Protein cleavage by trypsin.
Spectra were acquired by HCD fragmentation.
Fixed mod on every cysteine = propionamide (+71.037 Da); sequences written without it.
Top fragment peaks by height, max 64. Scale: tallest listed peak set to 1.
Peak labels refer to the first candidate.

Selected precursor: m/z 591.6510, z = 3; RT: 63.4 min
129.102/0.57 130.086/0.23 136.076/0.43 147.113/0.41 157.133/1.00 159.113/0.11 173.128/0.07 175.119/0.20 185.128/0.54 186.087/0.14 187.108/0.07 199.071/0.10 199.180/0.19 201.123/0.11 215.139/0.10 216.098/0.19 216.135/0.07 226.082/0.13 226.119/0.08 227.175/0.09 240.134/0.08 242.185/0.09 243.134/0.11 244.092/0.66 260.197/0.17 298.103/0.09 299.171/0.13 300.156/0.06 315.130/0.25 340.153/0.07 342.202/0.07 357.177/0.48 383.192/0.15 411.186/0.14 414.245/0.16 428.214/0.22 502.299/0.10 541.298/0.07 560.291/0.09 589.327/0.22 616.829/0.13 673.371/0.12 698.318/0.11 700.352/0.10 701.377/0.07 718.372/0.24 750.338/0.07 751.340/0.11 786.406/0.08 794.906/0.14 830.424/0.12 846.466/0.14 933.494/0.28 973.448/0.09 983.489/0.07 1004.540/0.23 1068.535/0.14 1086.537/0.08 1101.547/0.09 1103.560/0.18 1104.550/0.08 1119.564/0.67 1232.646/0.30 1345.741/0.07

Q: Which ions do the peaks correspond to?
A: 129.102 = y1-H2O | 130.086 = y1-NH3 | 147.113 = y1 | 157.133 = a2 | 185.128 = b2 | 186.087 = internal AN | 199.180 = internal LI-CO | 215.139 = internal EL-CO | 216.098 = internal NE-CO | 216.135 = internal SK | 226.082 = internal NE-H2O | 227.175 = internal LI | 242.185 = y2-H2O | 243.134 = internal EL | 244.092 = internal NE | 260.197 = y2 | 299.171 = b3 | 300.156 = internal IDA | 315.130 = internal ANE | 342.202 = internal LID | 357.177 = internal NEL | 411.186 = b4-NH3 | 428.214 = b4 | 502.299 = y5 | 541.298 = b5 | 560.291 = y11²⁺ | 589.327 = y6 | 616.829 = y12²⁺ | 673.371 = y13²⁺ | 718.372 = y7 | 786.406 = y15-NH3²⁺ | 794.906 = y15²⁺ | 830.424 = y16²⁺ | 846.466 = y8 | 933.494 = y9 | 1004.540 = y10 | 1101.547 = y11-H2O | 1119.564 = y11 | 1232.646 = y12 | 1345.741 = y13

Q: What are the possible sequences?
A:
1) LANELIDASKESGNAIK	near certain, 99%